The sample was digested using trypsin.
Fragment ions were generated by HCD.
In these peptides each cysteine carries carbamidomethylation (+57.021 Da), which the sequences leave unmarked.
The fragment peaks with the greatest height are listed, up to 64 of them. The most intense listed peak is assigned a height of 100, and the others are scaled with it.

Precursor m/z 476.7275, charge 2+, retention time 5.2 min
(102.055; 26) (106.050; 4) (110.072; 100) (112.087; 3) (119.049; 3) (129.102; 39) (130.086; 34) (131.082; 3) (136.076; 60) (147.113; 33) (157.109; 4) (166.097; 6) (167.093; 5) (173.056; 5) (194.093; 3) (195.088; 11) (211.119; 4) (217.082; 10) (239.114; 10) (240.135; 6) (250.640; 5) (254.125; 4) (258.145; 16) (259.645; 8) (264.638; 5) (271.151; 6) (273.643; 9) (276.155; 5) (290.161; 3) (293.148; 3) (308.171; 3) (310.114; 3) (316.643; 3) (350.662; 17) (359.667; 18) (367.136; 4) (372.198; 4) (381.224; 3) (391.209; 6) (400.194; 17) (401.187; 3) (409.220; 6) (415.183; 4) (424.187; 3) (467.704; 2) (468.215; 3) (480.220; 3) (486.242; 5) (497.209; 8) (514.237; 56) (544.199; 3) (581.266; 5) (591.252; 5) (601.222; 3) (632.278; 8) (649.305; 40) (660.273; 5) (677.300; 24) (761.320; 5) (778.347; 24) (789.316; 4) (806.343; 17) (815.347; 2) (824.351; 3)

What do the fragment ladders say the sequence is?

The precursor's neutral mass is 951.440 Da, given m/z 476.7275 and charge 2+.

b ions: N-terminus first, starting mass one proton (1.007):
b2 271.151: +270.144 = tentatively N + R, order unknown
b3 400.194: +129.043 = E
b4 514.237: +114.043 = N
b5 677.300: +163.063 = Y
b6 806.343: +129.043 = E
Going from the last b ion to the whole peptide (MH+ minus water): 128.09 = K

So far the sequence reads (270.144 Da)ENYEK, with masses in place of the unread parts.

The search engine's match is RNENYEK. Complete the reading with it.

270.144: RN, 270.144 by calculation
The whole peptide comes to 951.441 Da, against 951.440 measured.

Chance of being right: 98%
Fragment ions:
147.113	y1
276.155	y2
271.151	b2
400.194	b3
514.237	b4
677.300	b5
806.343	b6
129.102	y1-H2O
130.086	y1-NH3
258.145	y2-H2O
254.125	b2-NH3
497.209	b4-NH3
660.273	b5-NH3
789.316	b6-NH3
372.198	a3
486.242	a4
649.305	a5
778.347	a6
468.215	precursor-NH3++
102.055	immonium E
112.087	immonium R-NH3
136.076	immonium Y